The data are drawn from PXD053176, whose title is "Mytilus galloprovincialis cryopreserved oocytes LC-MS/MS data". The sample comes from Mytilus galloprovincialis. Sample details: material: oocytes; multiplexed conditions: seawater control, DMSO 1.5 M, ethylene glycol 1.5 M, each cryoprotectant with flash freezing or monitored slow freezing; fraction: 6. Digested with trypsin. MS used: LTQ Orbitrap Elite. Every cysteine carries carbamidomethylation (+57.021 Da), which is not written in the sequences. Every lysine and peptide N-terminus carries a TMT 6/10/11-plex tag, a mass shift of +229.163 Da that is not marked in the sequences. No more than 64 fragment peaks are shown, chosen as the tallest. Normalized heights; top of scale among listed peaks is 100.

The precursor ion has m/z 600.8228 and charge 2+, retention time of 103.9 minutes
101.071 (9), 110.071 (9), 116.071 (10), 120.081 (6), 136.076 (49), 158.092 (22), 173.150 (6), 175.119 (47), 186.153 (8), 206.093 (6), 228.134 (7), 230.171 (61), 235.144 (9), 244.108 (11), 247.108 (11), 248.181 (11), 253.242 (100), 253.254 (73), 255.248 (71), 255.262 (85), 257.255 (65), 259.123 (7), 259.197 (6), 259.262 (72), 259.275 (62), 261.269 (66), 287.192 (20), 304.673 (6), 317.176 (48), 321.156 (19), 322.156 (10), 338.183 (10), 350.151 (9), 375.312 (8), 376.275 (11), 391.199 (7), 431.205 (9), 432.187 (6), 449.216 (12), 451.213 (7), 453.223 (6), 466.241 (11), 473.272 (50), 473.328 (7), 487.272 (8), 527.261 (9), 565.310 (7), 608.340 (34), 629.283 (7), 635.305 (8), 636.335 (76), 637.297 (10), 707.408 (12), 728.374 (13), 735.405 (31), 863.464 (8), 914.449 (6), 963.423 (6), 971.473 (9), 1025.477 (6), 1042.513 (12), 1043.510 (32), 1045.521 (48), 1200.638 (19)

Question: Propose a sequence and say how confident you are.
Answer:
1. GWYVQYR (0.99)

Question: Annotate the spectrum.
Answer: 175.12 (y1), 338.18 (y2), 466.24 (y3), 565.31 (y4), 728.37 (y5), 914.45 (y6), 287.19 (b1), 473.27 (b2), 636.34 (b3), 735.41 (b4), 863.46 (b5), 158.09 (y1-NH3), 321.16 (y2-NH3), 449.22 (y3-NH3), 259.20 (a1), 608.34 (a3), 707.41 (a4), 1200.64 (p), 391.20 (int. YVQ), 101.07 (imm. Q), 136.08 (imm. Y), 230.17 (cleaved tag)

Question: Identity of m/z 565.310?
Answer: Assignment for m/z 565.310: y4, i.e. the last 4 residues (VQYR), charge 1+.

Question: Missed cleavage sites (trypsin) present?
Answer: Count: 0.